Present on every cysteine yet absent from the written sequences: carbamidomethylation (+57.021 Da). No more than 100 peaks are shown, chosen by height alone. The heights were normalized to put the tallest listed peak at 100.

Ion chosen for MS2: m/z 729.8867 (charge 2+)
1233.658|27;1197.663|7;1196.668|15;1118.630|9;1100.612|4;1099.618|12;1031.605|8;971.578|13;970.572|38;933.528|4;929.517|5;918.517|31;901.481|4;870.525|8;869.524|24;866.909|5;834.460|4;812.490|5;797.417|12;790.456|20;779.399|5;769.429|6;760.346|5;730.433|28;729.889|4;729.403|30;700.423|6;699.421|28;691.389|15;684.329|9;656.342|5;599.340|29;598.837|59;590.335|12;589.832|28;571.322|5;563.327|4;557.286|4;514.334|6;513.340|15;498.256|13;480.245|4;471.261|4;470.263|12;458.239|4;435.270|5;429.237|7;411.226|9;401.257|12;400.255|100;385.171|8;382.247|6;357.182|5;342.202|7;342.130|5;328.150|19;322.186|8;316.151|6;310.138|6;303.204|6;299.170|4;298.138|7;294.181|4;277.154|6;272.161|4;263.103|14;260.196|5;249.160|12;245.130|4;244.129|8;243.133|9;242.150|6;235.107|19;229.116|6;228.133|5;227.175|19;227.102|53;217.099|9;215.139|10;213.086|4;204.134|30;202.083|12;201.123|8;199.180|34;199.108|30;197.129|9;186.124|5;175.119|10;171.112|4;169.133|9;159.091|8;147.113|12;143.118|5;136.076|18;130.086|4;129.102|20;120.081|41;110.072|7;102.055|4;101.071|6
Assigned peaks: 147.113 [y1]; 204.134 [y2]; 303.204 [y3]; 400.255 [y4]; 513.340 [y5]; 699.421 [y6]; 869.524 [y8]; 435.270 [y8(2+)]; 970.572 [y9]; 1099.618 [y10]; 1196.668 [y11]; 598.837 [y11(2+)]; 263.103 [b2]; 760.346 [b7]; 129.102 [y1-H2O]; 130.086 [y1-NH3]; 186.124 [y2-H2O]; 382.247 [y4-H2O]; 589.832 [y11-H2O(2+)]; 235.107 [a2]; 729.889 [p(2+)]; 143.118 [internal-GI-CO]; 169.133 [internal-PV-CO]; 171.112 [internal-GI]; 197.129 [internal-PV]; 199.108 [internal-PE-CO]; 213.086 [internal-DP]; 227.102 [internal-PE]; 272.161 [internal-TGI]; 310.138 [internal-PET-H2O]; 328.150 [internal-PET]; 342.130 [internal-DPE]; 385.171 [internal-PETG]; 458.239 [internal-TGIW]; 498.256 [internal-PETGI]; 102.055 [imm. E]; 120.081 [imm. F]; 159.091 [imm. W]; 401.257 [y4 isotope]; 590.335 [y11-H2O(2+) isotope]; 599.340 [y11(2+) isotope]; 700.423 [y6 isotope]; 870.525 [y8 isotope]; 971.578 [y9 isotope]; 1100.612 [y10 isotope]; 1197.663 [y11 isotope]
Plausible peptides:
#1 FDPETGIWLPVGK (confidence 99%)
Mods: none
Molecular formula: C70H103N15O19
Calculated monoisotopic mass: 1457.7555 Da
Bonds covered: 10 of 12
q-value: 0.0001
Protein: non-specific serine/threonine protein kinase (PSYICH_LOCUS4557, A0A9P0CR31)
Residues: 4479-4491
Neutral mass: 1457.759 Da
Likely interfering peptide: LLDSLQVQQLFR (2+), giving 175.119 [y1]; 227.175 [b2]; 322.186 [y2]; 342.202 [b3]; 429.237 [b4]; 563.327 [y4]; 691.389 [y5]; 790.456 [y6]; 918.517 [y7]; 1031.605 [y8]; 1118.630 [y9]; 1233.658 [y10]

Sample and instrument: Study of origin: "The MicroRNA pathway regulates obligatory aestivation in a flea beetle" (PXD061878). The sample under study is from Psylliodes chrysocephalus. The sample: material: whole body, adult females (pool of 4). The peptides result from digestion with trypsin. Acquisition: HCD on Q Exactive.